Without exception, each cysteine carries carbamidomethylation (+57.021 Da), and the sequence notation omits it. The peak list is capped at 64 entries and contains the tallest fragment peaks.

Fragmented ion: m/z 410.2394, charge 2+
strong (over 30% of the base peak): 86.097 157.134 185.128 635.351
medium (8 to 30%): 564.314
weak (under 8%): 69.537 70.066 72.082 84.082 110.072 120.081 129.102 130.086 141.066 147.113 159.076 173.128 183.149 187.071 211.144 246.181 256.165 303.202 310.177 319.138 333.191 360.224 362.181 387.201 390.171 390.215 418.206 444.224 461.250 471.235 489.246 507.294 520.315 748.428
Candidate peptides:
* ALAGFGGVK - 99%
Calculated mass: 818.4650 Da
Precursor error: -1.0 ppm
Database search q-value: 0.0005
Stretches of unproven order: none
Annotated peaks:
157.134 → a2
86.097 → immonium L/I
635.351 → y7
185.128 → b2
564.314 → y6
360.224 → y4
147.113 → y1
129.102 → y1-H2O
120.081 → immonium F
246.181 → y2
507.294 → y5
72.082 → immonium V
303.202 → y3
256.165 → b3
130.086 → y1-NH3
84.082 → immonium K-NH3
748.428 → y8
319.138 → internal GFGG

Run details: This one is from Methylocystis hydrogenophila. Recorded for this sample: strain: SC2; material: cells. The protease here was trypsin. Acquisition was done on Q Exactive.